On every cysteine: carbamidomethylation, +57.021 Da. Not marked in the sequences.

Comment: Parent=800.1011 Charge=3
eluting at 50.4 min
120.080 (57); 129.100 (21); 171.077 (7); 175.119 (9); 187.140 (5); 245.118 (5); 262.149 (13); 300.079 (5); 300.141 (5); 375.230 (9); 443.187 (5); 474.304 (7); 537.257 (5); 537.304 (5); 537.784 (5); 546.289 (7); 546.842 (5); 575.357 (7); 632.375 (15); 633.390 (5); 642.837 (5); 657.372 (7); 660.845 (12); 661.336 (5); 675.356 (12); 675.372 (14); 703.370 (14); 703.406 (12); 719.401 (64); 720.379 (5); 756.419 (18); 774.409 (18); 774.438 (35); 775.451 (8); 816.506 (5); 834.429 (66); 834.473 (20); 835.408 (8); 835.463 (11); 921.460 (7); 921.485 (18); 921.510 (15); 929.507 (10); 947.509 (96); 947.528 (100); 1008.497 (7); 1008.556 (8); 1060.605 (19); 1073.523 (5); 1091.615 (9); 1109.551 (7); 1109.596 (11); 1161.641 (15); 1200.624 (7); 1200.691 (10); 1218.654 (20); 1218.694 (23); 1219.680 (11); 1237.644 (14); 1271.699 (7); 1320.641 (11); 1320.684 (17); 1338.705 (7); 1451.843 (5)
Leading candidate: KLSTSASVFSTAGTIIDSGTVISR
Est. probability: 99%
Modified residues: none
Precursor error: +2.6 ppm
Matched intensity: 64%
Cleavages seen: 17 of 23
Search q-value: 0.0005
Precursor neutral mass: 2397.281 Da
Order taken from the database: K1-S7
Peak assignments:
120.080 (57) immonium F; 129.100 (21) ?; 171.077 (7) ?; 175.119 (9) y(1); 187.140 (5) ?; 245.118 (5) y(2)-NH3; 262.149 (13) y(2); 300.079 (5) ?; 300.141 (5) ?; 375.230 (9) y(3); 443.187 (5) ?; 474.304 (7) y(4); 537.257 (5) ?; 537.304 (5) ?; 537.784 (5) ?; 546.289 (7) b(11)-H2O(2+); 546.842 (5) ?; 575.357 (7) y(5); 632.375 (15) y(6); 633.390 (5) ?; 642.837 (5) ?; 657.372 (7) b(7)-H2O; 660.845 (12) b(14)-H2O(2+); 661.336 (5) b(14)-NH3(2+); 675.356 (12) ?; 675.372 (14) b(7); 703.370 (14) ?; 703.406 (12) ?; 719.401 (64) y(7); 720.379 (5) ?; 756.419 (18) b(8)-H2O; 774.409 (18) b(16)-NH3(2+); 774.438 (35) b(8); 775.451 (8) b(8) M+1; 816.506 (5) ?; 834.429 (66) y(8); 834.473 (20) ?; 835.408 (8) ?; 835.463 (11) ?; 921.460 (7) ?; 921.485 (18) ?; 921.510 (15) b(9); 929.507 (10) y(9)-H2O; 947.509 (96) y(9); 947.528 (100) ?; 1008.497 (7) ?; 1008.556 (8) b(10); 1060.605 (19) y(10); 1073.523 (5) ?; 1091.615 (9) b(11)-H2O; 1109.551 (7) ?; 1109.596 (11) b(11); 1161.641 (15) y(11); 1200.624 (7) ?; 1200.691 (10) y(12)-H2O; 1218.654 (20) y(12); 1218.694 (23) ?; 1219.680 (11) b(13)-H2O; 1237.644 (14) b(13); 1271.699 (7) y(13)-H2O; 1320.641 (11) ?; 1320.684 (17) b(14)-H2O; 1338.705 (7) b(14); 1451.843 (5) ?

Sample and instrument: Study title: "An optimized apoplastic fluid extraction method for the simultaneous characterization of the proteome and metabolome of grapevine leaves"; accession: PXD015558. The material is from Vitis vinifera. The study optimises a vacuum-infiltration-centrifugation method to extract apoplastic fluid from grapevine leaves for simultaneous proteome and metabolome profiling. Two cultivars, Trincadeira and Regent, were sampled from clonal plants. Proteins were fractionated by 1D gel and digested in-gel. Sample conditions: material: leaf apoplastic fluid; extract: apoplastic proteins, methanol/ammonium acetate precipitated, in-gel trypsin digest. Proteins were digested with trypsin. Instrument used: TripleTOF 6600.